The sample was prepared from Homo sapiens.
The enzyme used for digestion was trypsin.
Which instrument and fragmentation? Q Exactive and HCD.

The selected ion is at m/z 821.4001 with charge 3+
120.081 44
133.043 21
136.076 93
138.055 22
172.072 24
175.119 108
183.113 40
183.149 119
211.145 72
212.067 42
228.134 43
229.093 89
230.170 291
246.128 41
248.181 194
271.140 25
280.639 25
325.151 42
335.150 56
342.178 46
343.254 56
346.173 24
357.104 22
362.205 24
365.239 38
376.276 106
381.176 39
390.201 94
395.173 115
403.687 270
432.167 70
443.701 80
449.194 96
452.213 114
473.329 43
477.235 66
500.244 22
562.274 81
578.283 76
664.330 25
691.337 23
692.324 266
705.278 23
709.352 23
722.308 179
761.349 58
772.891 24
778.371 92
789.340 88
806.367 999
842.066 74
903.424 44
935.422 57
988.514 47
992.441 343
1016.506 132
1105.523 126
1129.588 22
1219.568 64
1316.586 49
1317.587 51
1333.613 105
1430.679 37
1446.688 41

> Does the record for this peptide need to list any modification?
Yes, this peptide carries a TMT 6/10/11-plex tag on the N-terminus, carbamidomethylation on C1, carbamidomethylation on C15 and carbamidomethylation on C18.

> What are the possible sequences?
(tmt)-C(cam)STNNPLLNNLGNVC(cam)INC(cam)R - firm

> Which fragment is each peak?
806.367 (b5), 992.441 (y8), 230.170 (cleaved tag), 692.324 (b4), 722.308 (y5), 1016.506 (b7), 1105.523 (y9), 183.149 (internal-PL-CO), 175.119 (y1), 1333.613 (y11), 449.194 (y3), 390.201 (b1), 778.371 (a5), 229.093 (internal-NN), 789.340 (b5-NH3), 562.274 (y4), 578.283 (b3), 211.145 (internal-PL), 432.167 (y3-NH3), 477.235 (b2), 1219.568 (y10), 935.422 (y7), 335.150 (y2), 1317.587 (y11-NH3 isotope), 1316.586 (y11-NH3), 988.514 (a7), 342.178 (internal-LNN), 903.424 (b6), 228.134 (internal-LN), 1446.688 (y12), 271.140 (internal-GNV), 664.330 (a4), 172.072 (internal-GN), 362.205 (a1), 705.278 (y5-NH3), 1129.588 (b8), 133.043 (C(cam) immonium)